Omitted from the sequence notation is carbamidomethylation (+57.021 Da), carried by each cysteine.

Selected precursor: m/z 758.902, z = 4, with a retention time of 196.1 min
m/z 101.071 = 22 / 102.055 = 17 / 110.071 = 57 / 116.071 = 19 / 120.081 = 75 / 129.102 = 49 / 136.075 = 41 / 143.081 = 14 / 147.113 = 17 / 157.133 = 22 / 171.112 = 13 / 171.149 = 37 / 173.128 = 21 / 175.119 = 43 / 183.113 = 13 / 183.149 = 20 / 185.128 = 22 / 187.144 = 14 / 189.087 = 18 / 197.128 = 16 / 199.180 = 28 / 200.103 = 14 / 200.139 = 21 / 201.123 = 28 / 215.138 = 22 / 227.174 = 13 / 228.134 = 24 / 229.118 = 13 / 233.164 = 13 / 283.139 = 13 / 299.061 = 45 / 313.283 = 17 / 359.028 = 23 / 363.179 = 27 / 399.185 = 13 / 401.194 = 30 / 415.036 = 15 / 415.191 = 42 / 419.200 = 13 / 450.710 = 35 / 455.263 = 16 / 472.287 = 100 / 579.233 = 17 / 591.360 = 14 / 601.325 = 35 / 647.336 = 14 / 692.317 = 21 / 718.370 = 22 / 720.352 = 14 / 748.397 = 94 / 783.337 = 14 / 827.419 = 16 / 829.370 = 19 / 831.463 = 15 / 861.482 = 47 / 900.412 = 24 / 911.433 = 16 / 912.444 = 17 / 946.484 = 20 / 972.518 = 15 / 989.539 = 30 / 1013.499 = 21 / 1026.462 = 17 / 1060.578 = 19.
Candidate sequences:
#1 (-17.03)-QAVHCIHAIFTNKEVQLAQIFEPLSR, 0.99
Modifications: cyclisation to pyroglutamate on the N-terminus
Elemental formula: C137H214N38O38S
Calculated mass: 3031.5702 Da
Share of listed intensity explained: 59%
Order not fixed by the main ion series: Q1-H4, F10-L17, P23-S25
Matched peaks: y_4 472.29, y_6 748.40, imm(F) 120.08, imm(H) 110.07, y_7 861.48, y_1 175.12, b_7++ 415.19, y_5 601.33, b_8++ 450.71, b_4-H2O 401.19, y_8 989.54, LS internal 201.12, y_4-NH3++ 228.13, b_8 900.41, imm(Q) 101.07, AI-CO internal 157.13, AI internal 185.13, b_6 692.32, LS-CO internal 173.13, b_9 1013.50, b_7 829.37, y_9 1060.58, imm(E) 102.06, b_5 579.23, y_4-NH3 455.26, y_8-NH3 972.52, AQ internal 200.10, b_4 419.20, LS-H2O internal 183.11, EV internal 229.12, AV internal 171.11

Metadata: The sample comes from Homo sapiens. Conditions of this sample: material: peripheral blood mononuclear cells; treatment: inflammatory stimulation; extract: nuclear proteins; method: Q Exactive LC-MS/MS. The protein sample was treated with trypsin for digestion. Tandem mass spectra were obtained by HCD.